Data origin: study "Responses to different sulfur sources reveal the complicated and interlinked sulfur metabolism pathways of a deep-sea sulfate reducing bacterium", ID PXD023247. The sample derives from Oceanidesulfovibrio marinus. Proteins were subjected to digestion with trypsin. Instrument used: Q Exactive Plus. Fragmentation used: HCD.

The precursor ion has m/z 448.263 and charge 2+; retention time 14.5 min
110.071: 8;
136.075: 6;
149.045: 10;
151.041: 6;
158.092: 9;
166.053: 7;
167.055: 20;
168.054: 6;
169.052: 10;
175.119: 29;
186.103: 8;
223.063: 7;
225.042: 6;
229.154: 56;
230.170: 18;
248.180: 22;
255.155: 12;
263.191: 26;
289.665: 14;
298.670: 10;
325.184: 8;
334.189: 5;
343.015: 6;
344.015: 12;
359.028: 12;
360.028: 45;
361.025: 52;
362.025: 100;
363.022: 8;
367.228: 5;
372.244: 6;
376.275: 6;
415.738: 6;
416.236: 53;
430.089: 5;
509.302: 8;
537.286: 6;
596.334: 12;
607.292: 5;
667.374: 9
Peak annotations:
mz,ion
229.154,y2 +PL
372.244,b2 +[TMT6plex]-AA
509.302,b3 +H
596.334,b4 +S
298.670,b4++
667.374,b5 +A
334.189,b5++
289.665,b4-H2O++
325.184,b5-H2O++
110.071,imm(H)
230.170,cleaved tag
Sequence: [TMT6plex]-AAHSAPL (90%)
Modifications: a TMT 6/10/11-plex tag on the N-terminus | Elemental formula: C37[13C]4H67N10[15N]O11 | Monoisotopic mass: 894.5126 Da | Matched intensity: 23% | Backbone bonds with an ion: 4 of 6 | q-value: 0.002 | Source protein: Selenocysteine-specific elongation factor (selB, A0A6P1ZIN4) | Location: 2-8 | Precursor neutral mass: 894.511 Da | Cleavage: one end was not made by the enzyme | Residues the ladder does not order: A1-A2, P6-L7